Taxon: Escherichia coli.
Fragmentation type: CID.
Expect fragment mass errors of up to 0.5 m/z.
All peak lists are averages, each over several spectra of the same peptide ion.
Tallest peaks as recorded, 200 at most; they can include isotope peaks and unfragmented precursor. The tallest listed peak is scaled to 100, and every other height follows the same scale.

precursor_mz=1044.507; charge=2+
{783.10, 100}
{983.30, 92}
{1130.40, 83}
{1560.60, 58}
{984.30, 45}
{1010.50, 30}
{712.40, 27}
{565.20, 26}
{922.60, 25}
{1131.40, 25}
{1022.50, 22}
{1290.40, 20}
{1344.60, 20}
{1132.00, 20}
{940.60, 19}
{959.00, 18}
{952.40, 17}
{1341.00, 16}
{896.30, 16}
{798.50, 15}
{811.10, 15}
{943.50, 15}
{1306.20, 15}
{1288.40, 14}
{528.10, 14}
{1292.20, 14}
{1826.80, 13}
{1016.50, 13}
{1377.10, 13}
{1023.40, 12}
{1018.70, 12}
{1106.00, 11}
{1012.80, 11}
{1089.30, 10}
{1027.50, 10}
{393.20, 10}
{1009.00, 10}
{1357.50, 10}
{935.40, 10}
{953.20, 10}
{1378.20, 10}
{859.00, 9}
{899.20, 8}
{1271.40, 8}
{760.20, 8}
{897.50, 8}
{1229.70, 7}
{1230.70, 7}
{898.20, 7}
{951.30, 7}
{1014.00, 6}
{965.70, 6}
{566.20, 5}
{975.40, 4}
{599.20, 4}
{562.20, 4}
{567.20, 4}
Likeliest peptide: LAQTNSEDVFSLAM[Oxidation]TAFAR
P(correct): 0.99
PTMs: oxidation on M14
Cleavages seen: 9 of 18
Marked peaks: y7+ (783.10) | y9+ (983.30) | y10+ (1130.40) | y14+ (1560.60) | y9+ isotope (984.30) | y5+ (565.20) | y10+ isotope (1131.40) | y12+ (1344.60) | y17++ (952.40) | y8+ (896.30) | y17-H2O++ (943.50) | b12-NH3+ (1288.40) | b5+ (528.10) | y3+ (393.20) | y5+ isotope (566.20)